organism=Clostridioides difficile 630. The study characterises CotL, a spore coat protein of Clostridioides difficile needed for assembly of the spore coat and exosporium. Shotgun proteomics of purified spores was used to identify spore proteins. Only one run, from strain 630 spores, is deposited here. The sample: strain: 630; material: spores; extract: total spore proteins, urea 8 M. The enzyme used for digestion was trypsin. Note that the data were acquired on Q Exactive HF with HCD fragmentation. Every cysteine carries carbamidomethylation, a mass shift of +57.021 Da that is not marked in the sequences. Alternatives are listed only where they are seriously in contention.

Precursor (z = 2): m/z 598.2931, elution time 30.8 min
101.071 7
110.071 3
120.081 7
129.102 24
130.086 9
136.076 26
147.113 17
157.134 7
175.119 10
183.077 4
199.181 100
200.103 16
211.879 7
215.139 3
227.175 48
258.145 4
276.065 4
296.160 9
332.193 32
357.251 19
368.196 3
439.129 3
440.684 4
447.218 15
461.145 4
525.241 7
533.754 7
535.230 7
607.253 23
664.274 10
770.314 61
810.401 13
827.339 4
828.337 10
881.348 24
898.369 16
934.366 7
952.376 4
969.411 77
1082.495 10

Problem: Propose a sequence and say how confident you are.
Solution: LLAQYCDGQK [99%]

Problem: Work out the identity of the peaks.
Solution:
- 101.071: imm. Q
- 129.102: y1-H2O
- 130.086: y1-NH3
- 136.076: imm. Y
- 147.113: y1
- 199.181: a2
- 200.103: internal AQ
- 227.175: b2
- 258.145: y2-NH3
- 276.065: internal CD
- 332.193: y3
- 439.129: internal YCD
- 440.684: y7-H2O++
- 447.218: y4
- 461.145: internal CDGQ
- 607.253: y5
- 770.314: y6
- 881.348: y7-NH3
- 898.369: y7
- 952.376: y8-NH3
- 969.411: y8
- 1082.495: y9

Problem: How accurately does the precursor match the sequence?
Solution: The error is +1.1 ppm relative to the theoretical m/z of 598.2924.

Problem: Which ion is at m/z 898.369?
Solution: The signal at m/z 898.369 is annotated y7: the last 7 residues (QYCDGQK), charge 1+.

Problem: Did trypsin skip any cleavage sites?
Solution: It has none.

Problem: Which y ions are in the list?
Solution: y1, y3, y4, y5, y6, y7, y8 and y9.